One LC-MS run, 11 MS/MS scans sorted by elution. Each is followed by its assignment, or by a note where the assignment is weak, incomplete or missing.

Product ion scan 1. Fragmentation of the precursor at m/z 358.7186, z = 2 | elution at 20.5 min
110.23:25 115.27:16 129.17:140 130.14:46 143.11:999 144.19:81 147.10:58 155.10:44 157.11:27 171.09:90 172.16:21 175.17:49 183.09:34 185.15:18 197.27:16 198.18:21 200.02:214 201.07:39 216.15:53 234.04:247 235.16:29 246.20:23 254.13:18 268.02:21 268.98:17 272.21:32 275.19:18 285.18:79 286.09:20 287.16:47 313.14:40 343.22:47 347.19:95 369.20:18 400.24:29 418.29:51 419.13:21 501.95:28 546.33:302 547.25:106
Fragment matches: 147.10 -> y1 +K, 234.04 -> y2 +S, 347.19 -> y3 +I, 418.29 -> y4 +A, 546.33 -> y6 +GA, 171.09 -> b2 +GI, 129.17 -> y1-H2O, 216.15 -> y2-H2O, 400.24 -> y4-H2O, 143.11 -> a2, 200.02 -> a3, 547.25 -> y6 iso1
Best match: GIGAAISK 0.80; alternatively anything else 0.20

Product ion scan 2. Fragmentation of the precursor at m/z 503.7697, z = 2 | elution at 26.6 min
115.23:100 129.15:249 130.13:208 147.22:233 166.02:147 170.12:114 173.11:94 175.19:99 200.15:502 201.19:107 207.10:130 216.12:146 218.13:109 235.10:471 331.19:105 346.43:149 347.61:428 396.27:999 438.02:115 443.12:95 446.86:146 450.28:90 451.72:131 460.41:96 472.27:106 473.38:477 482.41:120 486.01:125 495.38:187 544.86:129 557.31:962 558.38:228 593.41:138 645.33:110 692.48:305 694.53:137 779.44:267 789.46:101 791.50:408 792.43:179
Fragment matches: 175.19 -> y1 +R, 331.19 -> y3 +VG, 593.41 -> y5 +DF, 694.53 -> y6 +T, 347.61 -> y6(2+), 200.15 -> b2 +QA, 789.46 -> y7-H2O, 396.27 -> b4-H2O
Best match: QAITDFVGR 0.70; alternatively anything else 0.30

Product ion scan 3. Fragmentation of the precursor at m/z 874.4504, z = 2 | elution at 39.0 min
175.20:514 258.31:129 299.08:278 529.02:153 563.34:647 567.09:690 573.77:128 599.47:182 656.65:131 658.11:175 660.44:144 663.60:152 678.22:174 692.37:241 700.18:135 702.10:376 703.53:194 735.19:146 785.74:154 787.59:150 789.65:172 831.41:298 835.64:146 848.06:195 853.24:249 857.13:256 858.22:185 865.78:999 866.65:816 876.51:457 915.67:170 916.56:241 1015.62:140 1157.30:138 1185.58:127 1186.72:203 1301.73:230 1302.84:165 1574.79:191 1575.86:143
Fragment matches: none
Best match: no peptide assigned

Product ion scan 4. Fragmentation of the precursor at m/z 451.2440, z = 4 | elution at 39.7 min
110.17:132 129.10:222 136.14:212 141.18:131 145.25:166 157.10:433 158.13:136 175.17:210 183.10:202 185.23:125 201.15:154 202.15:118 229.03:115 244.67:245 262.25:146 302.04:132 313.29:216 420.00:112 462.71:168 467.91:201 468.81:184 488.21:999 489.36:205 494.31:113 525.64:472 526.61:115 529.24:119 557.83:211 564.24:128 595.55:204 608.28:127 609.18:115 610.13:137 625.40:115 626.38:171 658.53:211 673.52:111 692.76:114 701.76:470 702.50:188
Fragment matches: 175.17 -> y1 +R, 262.25 -> y2 +S, 488.21 -> y4 +PE, 244.67 -> y4(2+), 625.40 -> y5 +H, 595.55 -> y10(2+), 701.76 -> y12(2+) +PD, 525.64 -> y14(3+) +TA, 229.03 -> b2 +LD, 157.10 -> y1-H2O, 608.28 -> y5-NH3, 201.15 -> a2 or b4(2+), 110.17 -> immonium H, 489.36 -> y4 iso1
Best match: LDTAPDRLPVVHPESR 0.90

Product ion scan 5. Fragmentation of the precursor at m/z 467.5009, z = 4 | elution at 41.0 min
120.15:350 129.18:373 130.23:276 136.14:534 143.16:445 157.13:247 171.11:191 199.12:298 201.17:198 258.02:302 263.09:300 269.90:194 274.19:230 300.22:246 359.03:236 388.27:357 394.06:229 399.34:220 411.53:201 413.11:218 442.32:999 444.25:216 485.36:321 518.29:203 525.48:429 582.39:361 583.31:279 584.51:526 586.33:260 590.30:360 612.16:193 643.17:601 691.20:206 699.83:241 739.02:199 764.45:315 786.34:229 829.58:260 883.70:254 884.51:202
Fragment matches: none
Best match: no reliable match

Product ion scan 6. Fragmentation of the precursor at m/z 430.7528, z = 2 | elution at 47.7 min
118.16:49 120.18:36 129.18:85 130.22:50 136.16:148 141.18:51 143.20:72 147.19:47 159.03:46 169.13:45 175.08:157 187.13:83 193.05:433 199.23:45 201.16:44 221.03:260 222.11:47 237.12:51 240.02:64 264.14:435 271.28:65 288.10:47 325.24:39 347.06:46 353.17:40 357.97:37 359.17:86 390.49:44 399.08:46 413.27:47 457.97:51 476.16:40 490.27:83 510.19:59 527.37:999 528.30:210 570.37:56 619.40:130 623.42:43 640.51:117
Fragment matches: 175.08 -> y1 +R, 288.10 -> y2 +L, 359.17 -> y3 +A, 527.37 -> y5 +PA, 264.14 -> y5(2+), 640.51 -> y6 +L, 221.03 -> b2 +GY, 510.19 -> y5-NH3, 623.42 -> y6-NH3, 193.05 -> a2, 136.16 -> immonium Y, 528.30 -> y5 iso1
Best match: GYLPAALR 0.80; alternatively anything else 0.20

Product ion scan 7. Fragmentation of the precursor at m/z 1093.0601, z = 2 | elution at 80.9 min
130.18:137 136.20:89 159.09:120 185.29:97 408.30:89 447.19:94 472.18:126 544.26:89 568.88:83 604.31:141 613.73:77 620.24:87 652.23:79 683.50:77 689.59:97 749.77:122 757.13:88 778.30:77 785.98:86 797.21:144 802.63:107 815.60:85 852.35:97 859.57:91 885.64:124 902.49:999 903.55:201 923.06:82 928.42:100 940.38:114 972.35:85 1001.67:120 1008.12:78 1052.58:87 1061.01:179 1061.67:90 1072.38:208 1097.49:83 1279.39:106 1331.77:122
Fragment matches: 604.31 -> y6, 902.49 -> y9 +PSN, 1001.67 -> y10 +V, 1072.38 -> y11 +A, 1331.77 -> y14 +GMA, 185.29 -> a2, 903.55 -> y9 iso1
Best match: LVIQDDGIGMAAVPSNPAGFGR 0.90

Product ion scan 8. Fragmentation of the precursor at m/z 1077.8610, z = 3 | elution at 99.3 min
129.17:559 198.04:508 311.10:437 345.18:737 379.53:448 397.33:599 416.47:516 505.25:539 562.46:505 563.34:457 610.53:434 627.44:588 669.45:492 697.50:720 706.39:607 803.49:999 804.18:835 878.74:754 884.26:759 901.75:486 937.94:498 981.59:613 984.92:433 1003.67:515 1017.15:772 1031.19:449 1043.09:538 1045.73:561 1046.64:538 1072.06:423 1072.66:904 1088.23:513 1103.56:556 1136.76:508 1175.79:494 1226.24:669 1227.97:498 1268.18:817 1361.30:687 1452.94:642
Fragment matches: 562.46 -> y6, 803.49 -> y9 +AGL, 1003.67 -> y11 +EA, 1088.23 -> y22(2+), 1268.18 -> y26(2+), 1361.30 -> y28(2+) +VS, 610.53 -> b7, 697.50 -> b8 +S, 937.94 -> b19(2+), 129.17 -> y2-H2O, 1072.06 -> prec-H2O(3+)
Best match: LLGAVGVSGDTSDNDEIC(cam)ALAGIEAAGLKGETGA 0.60; alternatively anything else 0.40

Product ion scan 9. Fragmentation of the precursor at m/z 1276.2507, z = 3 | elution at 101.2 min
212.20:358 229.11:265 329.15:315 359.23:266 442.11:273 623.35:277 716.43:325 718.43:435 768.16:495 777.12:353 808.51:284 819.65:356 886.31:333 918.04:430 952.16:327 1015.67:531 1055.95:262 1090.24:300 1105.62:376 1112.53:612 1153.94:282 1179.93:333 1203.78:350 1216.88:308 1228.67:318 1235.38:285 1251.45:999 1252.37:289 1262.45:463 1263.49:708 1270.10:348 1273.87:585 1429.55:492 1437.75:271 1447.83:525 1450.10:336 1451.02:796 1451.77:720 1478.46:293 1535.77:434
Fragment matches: none
Best match: none found

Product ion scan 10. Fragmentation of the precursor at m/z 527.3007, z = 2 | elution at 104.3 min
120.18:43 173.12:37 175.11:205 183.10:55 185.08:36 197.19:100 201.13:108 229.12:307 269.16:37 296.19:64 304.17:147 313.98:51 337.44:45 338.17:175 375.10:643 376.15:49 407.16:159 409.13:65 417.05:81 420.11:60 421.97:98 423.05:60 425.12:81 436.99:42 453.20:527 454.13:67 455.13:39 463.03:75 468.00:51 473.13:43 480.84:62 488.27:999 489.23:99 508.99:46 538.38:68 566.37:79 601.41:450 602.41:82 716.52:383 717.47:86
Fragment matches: none
Best match: unassigned

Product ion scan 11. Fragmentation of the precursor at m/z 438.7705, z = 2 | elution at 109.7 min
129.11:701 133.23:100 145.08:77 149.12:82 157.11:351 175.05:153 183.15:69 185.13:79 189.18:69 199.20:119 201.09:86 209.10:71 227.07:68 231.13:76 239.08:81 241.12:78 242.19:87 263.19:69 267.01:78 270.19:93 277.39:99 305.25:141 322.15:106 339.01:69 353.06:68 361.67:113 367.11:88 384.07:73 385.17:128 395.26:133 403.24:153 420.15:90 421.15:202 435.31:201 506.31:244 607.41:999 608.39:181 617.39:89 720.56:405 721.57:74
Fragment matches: none
Best match: no reliable match

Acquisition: The sample comes from Methylorubrum extorquens PA1. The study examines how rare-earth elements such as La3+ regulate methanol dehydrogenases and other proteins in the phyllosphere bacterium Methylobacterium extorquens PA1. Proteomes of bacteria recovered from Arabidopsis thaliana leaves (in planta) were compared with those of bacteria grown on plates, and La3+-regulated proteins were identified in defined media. Sample details: strain: PA1; material: bacterial cells. The enzyme used for digestion was trypsin. Acquired on Orbitrap Fusion with HCD. The fragment scans are low resolution (about ±0.5 m/z).